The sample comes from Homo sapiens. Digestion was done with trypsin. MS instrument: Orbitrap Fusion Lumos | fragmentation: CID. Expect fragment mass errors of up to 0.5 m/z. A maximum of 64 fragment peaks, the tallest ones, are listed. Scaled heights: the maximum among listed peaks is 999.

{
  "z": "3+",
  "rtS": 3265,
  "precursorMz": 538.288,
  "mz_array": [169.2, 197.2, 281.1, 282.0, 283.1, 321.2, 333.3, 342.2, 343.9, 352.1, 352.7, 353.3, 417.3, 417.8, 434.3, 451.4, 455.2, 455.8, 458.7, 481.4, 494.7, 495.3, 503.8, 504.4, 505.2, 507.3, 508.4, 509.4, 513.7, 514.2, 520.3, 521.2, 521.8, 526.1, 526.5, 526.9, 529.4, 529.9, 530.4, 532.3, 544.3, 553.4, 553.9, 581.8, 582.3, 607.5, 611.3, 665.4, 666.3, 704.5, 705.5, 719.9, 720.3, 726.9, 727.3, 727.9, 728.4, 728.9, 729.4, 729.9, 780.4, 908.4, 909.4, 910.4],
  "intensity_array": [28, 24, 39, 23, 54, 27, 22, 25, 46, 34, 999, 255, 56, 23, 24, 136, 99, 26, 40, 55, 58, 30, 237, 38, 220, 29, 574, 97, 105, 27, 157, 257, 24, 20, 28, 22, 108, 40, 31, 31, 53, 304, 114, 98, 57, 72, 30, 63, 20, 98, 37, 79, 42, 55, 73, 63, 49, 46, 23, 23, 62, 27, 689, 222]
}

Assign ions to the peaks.
451.4 (y1 +K[TMTpro]), 508.4 (y2 +G), 607.5 (y3 +V), 704.5 (y4 +P), 352.7 (y4++), 434.3 (b1 +[TMTpro]-E), 665.4 (b3 +C[Carbamidomethyl]A), 780.4 (b4 +D), 909.4 (b5 +E), 455.2 (b5++), 503.8 (b6++ +P), 553.4 (b7++ +V), 509.4 (y2 isotope), 666.3 (b3 isotope), 705.5 (y4 isotope), 910.4 (b5 isotope)

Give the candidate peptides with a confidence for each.
- [TMTpro]-EC[Carbamidomethyl]ADEPVGK[TMTpro], 99%

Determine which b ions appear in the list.
b1, b3, b4, b5, b6 and b7.

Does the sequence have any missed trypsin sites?
No missed cleavages.